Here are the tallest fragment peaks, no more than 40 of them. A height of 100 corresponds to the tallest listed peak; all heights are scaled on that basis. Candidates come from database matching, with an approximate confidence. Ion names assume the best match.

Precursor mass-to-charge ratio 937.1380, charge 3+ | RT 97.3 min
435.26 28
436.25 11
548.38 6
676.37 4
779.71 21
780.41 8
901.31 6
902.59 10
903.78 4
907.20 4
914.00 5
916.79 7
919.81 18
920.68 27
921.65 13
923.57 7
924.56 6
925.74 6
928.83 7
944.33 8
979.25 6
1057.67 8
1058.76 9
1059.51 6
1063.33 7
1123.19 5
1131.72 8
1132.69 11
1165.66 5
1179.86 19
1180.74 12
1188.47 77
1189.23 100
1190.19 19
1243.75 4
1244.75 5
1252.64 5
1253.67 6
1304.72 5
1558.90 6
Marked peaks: 435.26 -> y3, 548.38 -> y4, 923.57 -> y7, 1165.66 -> y10, 1252.64 -> y11, 1057.67 -> b8, 1243.75 -> b10, 779.71 -> b13++, 1131.72 -> b20++, 1188.47 -> b21++, 1058.76 -> b19-H2O++, 436.25 -> y3 iso1
Call: [TMT6plex]-LGIENSTLGESQVSGNASC[Carbamidomethyl]QLPYR [90%]
Modified residues: a TMT 6/10/11-plex tag on the N-terminus and carbamidomethylation on C19
Molecular formula: C115[13C]4H194N33[15N]O42S
Calculated mass: 2808.3915 Da
Precursor error: +0.2 ppm
Matched intensity: 36%
Bond coverage: 7 of 23
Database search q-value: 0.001
Source protein: Forkhead box protein C2 (FOXC2, Q99958)
Organism: Homo sapiens
Residues the ladder does not order: L1-L8, G9-E10, S11-V13, G15-A17, S18-Q20, P22-R24

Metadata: The material is from Homo sapiens. Recorded for this sample: material: GFP-trap pulldown from cultured cells; treatment: GFP-trap pull-down; method: TMT 10plex, high-pH fractionated, SPS-MS3, Proteome Discoverer result file. Protein cleavage by trypsin. Fragmentation = CID. The fragment scans are low resolution (about ±0.5 m/z).